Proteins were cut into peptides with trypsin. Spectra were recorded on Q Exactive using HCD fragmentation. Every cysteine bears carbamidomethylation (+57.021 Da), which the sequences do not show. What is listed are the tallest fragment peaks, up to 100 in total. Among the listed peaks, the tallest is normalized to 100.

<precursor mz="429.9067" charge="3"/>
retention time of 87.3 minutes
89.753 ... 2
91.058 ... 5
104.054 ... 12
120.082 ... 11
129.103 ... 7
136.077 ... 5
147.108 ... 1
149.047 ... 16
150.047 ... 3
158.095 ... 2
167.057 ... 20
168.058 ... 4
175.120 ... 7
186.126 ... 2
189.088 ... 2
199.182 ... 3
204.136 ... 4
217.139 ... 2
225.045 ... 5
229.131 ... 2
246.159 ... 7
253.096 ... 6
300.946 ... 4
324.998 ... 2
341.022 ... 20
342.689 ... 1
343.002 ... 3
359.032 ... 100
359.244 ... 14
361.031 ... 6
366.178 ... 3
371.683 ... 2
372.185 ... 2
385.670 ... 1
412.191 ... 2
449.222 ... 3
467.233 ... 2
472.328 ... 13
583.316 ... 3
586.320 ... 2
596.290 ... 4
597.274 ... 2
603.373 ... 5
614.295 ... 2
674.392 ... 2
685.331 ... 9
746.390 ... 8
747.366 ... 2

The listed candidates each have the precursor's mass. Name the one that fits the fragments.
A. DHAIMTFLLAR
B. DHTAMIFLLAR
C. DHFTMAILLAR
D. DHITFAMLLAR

It is D, DHITFAMLLAR.

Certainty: 99%
Matched peaks: 104.054 [imm M] | 120.082 [imm F] | 158.095 [y1-NH3] | 175.120 [y1] | 229.131 [y2-NH3] | 246.159 [y2] | 253.096 [b2] | 359.244 [y3] | 366.178 [b3] | 449.222 [b4-H2O] | 467.233 [b4] | 472.328 [y4] | 596.290 [b5-H2O] | 603.373 [y5] | 614.295 [b5] | 674.392 [y6] | 685.331 [b6]